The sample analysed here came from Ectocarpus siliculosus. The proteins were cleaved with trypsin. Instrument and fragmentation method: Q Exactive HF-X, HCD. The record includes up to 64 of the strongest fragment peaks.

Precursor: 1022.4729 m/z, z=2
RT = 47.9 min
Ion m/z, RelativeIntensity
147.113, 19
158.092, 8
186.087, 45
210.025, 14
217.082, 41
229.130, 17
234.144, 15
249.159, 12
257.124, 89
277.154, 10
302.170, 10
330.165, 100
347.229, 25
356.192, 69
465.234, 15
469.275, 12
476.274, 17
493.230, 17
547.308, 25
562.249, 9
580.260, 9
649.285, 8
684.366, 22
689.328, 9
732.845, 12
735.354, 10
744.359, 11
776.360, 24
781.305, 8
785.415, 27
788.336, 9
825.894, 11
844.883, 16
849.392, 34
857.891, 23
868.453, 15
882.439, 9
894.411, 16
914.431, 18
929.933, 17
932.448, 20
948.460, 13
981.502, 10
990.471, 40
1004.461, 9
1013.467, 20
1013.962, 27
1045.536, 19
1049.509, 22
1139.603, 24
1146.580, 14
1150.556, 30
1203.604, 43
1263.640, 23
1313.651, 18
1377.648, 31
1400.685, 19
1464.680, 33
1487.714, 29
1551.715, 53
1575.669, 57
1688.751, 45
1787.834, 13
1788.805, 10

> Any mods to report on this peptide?
Yes: propionamide on C7 and oxidation on M11.

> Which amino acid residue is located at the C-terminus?
Lysine (K)

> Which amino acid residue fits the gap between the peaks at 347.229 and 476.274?
The difference is 129.045, which corresponds to glutamate (E), residue mass 129.043.

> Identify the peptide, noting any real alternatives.
TDLYSSC[Propionamide]GTLM[Oxidation]THAESIK (confidence 90%)

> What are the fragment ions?
147.113 y1 | 217.082 b2 | 249.159 internal LY-CO | 277.154 internal LY | 302.170 a3 | 330.165 b3 | 347.229 y3 | 465.234 a4 | 476.274 y4 | 493.230 b4 | 547.308 y5 | 562.249 b5-H2O | 580.260 b5 | 649.285 b6-H2O | 684.366 y6 | 689.328 y12²⁺ | 732.845 y13²⁺ | 744.359 y14-CH4SO²⁺ | 776.360 y14²⁺ | 785.415 y7 | 825.894 y15-CH4SO²⁺ | 857.891 y15²⁺ | 868.453 y8-CH4SO | 882.439 y16-CH4SO²⁺ | 914.431 y16²⁺ | 932.448 y8 | 990.471 prec-CH4SO²⁺ | 1013.467 prec-H2O²⁺ | 1013.962 prec-NH3²⁺ | 1045.536 y9 | 1139.603 y11-CH4SO | 1146.580 y10 | 1203.604 y11 | 1313.651 y12-CH4SO | 1377.648 y12 | 1400.685 y13-CH4SO | 1464.680 y13 | 1487.714 y14-CH4SO | 1551.715 y14

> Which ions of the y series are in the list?
y1, y3, y4, y5, y6, y7, y8, y9, y10, y11, y12, y13, y14, y15 and y16.

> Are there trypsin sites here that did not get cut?
No site was missed.

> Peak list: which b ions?
b2, b3, b4 and b5.

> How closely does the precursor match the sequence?
A theoretical m/z of 1022.4717 puts the error at +1.2 ppm.